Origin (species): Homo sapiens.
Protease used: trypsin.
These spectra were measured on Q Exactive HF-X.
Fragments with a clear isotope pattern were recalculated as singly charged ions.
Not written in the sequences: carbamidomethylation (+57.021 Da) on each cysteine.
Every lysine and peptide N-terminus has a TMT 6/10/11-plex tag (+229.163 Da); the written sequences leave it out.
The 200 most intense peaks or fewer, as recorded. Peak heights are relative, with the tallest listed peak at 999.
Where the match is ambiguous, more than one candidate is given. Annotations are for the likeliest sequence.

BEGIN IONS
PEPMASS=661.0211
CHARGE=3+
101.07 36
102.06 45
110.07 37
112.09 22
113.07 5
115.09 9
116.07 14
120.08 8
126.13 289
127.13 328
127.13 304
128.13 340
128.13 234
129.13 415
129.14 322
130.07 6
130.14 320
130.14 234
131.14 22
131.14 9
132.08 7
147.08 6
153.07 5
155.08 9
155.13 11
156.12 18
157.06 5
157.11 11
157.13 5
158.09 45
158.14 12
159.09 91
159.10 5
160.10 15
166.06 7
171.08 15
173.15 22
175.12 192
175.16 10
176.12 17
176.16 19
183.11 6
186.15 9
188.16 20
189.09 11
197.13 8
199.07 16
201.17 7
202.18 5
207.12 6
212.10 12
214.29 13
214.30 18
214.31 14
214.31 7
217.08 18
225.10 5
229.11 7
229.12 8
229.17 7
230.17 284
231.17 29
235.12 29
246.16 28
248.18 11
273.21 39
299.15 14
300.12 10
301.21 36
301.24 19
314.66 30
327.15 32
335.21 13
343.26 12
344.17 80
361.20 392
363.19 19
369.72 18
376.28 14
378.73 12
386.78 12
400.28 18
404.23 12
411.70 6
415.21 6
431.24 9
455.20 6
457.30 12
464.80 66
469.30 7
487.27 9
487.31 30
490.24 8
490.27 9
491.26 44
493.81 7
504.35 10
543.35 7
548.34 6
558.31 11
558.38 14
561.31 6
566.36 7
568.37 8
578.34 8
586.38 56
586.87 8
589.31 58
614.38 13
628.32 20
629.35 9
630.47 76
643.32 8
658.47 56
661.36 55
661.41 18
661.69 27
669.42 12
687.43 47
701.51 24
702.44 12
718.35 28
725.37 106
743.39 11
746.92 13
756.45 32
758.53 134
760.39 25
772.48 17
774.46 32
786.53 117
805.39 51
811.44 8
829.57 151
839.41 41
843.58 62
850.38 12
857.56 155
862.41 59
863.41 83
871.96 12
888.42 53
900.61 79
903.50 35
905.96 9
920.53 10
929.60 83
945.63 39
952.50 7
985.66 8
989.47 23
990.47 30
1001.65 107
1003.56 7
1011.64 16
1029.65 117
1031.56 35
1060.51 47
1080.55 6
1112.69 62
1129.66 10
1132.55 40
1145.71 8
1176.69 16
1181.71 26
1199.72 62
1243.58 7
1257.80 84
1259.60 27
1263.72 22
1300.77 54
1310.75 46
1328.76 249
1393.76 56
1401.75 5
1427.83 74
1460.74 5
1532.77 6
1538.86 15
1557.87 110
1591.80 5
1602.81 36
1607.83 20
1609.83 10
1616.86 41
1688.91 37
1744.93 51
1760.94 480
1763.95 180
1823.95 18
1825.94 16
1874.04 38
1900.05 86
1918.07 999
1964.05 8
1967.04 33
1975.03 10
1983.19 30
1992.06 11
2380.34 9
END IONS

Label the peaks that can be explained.
y_1 +R 175.12, y_2 +W 361.20, y_3 +E 490.24, y_4 +V 589.31, y_5 +E 718.35, y_6 +S 805.39, b_1 +A 301.21, b_2 +K 658.47, b_3 +Q 786.53, b_4 +A 857.56, b_5(2+) +A 464.80, b_6 +T 1029.65, b_7 +M(+15.99) 1176.69, b_8 +S 1263.72, y_1-H2O 157.11, y_1-NH3 158.09, y_2-NH3 344.17, y_7-CH4SO 888.42, y_8-CH4SO 989.47, y_9-CH4SO 1060.51, y_11-CH4SO 1259.60, y_12-CH4SO 1616.86, b_6-H2O 1011.64, b_7-CH4SO 1112.69, b_8-CH4SO 1199.72, b_9-CH4SO 1328.76, b_10-CH4SO 1427.83, a_1 273.21, a_2 630.47, a_3 758.53, a_4 829.57, a_6 1001.65, Imm-Q 101.07, Imm-E 102.06, Imm-R-NH3 112.09, Imm-W 159.09, tag ion 230.17, tag reporter 126.13, tag reporter 127.13, tag reporter 127.13, tag reporter 128.13, tag reporter 128.13, tag reporter 129.13, tag reporter 129.14, tag reporter 130.14, tag reporter 130.14, tag reporter 131.14, tag reporter 131.14, Imm-W+i 160.10, y_1+i 176.12, tag ion+i 231.17

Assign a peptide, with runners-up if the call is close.
AKQAATM(+15.99)SEVEWR (prob. 0.99)

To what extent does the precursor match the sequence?
By calculation the m/z is 661.0241, which means an error of -4.5 ppm.

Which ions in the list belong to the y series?
y1, y2, y3, y4, y5 and y6.